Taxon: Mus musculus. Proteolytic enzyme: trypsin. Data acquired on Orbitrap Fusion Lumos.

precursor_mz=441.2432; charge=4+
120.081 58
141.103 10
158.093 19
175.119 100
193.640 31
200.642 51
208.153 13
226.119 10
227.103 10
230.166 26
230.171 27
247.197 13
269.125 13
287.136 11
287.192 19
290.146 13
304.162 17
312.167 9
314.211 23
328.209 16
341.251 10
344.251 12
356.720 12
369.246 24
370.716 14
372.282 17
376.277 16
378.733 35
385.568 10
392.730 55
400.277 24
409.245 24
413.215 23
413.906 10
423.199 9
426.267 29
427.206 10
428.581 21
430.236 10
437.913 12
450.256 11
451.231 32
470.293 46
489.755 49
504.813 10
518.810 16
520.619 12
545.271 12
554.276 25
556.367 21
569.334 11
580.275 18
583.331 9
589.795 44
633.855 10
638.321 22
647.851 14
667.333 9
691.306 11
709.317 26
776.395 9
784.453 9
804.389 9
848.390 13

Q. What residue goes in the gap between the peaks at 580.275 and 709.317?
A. For a gap of 129.042, the match is glutamate (E), with residue mass 129.043.

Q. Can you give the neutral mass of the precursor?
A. Applying (m/z − 1.00728) × 4 yields 1760.944 Da.

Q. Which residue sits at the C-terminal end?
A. Arginine [R].

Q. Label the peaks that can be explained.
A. imm F = 120.081, y1-17 = 158.093, y1 = 175.119, b1(2+) = 193.640, y3(2+) = 226.119, whole tag = 230.171, y2-17 = 287.136, y2 = 304.162, b4(2+) = 328.209, b5(2+) = 392.730, b9(3+) = 437.913, y3 = 451.231, b2-17 = 470.293, y7(2+) = 489.755, b7-17(2+) = 518.810, y8-18(2+) = 545.271, y8(2+) = 554.276, y4 = 580.275, b8-17(2+) = 583.331, y9(2+) = 589.795, y10(2+) = 638.321, b9-17(2+) = 647.851, y5-18 = 691.306, y5 = 709.317, b5 = 784.453, y6-17 = 848.390

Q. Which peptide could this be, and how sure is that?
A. [TMT6plex]-RTPAEIREEFER [high]